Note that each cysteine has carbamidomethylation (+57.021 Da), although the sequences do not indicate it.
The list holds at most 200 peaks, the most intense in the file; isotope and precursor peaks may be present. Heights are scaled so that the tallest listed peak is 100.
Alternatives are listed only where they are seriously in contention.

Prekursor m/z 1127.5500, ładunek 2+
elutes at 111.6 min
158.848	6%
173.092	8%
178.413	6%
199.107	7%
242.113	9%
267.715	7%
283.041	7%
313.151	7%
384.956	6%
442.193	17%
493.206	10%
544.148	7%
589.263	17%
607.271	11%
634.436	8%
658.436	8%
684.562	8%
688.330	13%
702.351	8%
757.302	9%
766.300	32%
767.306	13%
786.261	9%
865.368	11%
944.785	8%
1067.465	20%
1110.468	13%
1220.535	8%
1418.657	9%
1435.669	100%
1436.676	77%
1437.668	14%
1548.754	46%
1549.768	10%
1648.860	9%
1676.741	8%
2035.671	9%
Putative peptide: SATAEFVLPTAVTTVGSECDAK (confidence 90%)
PTMs: only the fixed ones
Formula: C96H156N24O36S
Precursor error: +0.9 ppm
Species: Sparus aurata
Order not shown by the fragments: S1-F6, P9-V12, G16-E18, C19-K22
Fragment annotation: 1435.669 is y14; 1436.676 is y14 M+1; 1548.754 is y15; 766.300 is y7; 1067.465 is y10; 442.193 is b5-H2O; 589.263 is b6-H2O; 1437.668 is y14 M+2; 688.330 is b7-H2O; 767.306 is y7 M+1; 865.368 is y8; 607.271 is b6; 1549.768 is y15 M+1; 493.206 is y4; 242.113 is b3-H2O; 1220.535 is y12-NH3; 173.092 is int(AT); 313.151 is b4-H2O; 199.107 is int(PT)

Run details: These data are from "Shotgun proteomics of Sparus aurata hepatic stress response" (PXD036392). Taxonomy: Sparus aurata. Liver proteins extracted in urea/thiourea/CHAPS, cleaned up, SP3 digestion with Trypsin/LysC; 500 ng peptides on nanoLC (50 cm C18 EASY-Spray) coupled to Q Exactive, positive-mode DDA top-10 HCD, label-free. Digestion was done with trypsin. Tandem mass spectra were obtained on Q Exactive.